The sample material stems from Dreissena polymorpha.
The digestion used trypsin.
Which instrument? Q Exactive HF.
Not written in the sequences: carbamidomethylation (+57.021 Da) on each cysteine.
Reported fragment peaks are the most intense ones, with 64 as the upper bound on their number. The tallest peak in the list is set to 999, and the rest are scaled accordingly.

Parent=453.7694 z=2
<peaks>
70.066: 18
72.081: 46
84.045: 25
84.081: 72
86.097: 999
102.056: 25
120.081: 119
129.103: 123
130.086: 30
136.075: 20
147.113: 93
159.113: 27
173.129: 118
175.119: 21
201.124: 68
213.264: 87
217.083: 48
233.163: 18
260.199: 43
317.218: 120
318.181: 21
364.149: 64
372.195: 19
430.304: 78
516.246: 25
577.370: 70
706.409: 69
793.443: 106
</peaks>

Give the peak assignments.
147.113 (y1 +K), 260.199 (y2 +L), 317.218 (y3 +G), 430.304 (y4 +L), 577.370 (y5 +F), 706.409 (y6 +E), 793.443 (y7 +S), 201.124 (b2 +LS), 129.103 (y1-H2O), 130.086 (y1-NH3), 173.129 (a2), 217.083 (int SE), 318.181 (int FLG), 364.149 (int SEF), 84.045 (imm(E-H2O)), 84.081 (imm(K-NH3)), 86.097 (imm(L/I)), 102.056 (imm(E)), 120.081 (imm(F))

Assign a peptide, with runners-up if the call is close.
LSEFLGLK (almost certain)

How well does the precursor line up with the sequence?
Since the calculated m/z is 453.7684, the error works out to +2.2 ppm.

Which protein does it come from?
Sulfotransferase domain-containing protein (DPMN_008061, A0A9D4MUN7), residues 211 to 218.

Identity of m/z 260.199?
m/z 260.199 is assigned as y2, that is, the last 2 residues (LK), charge 1+.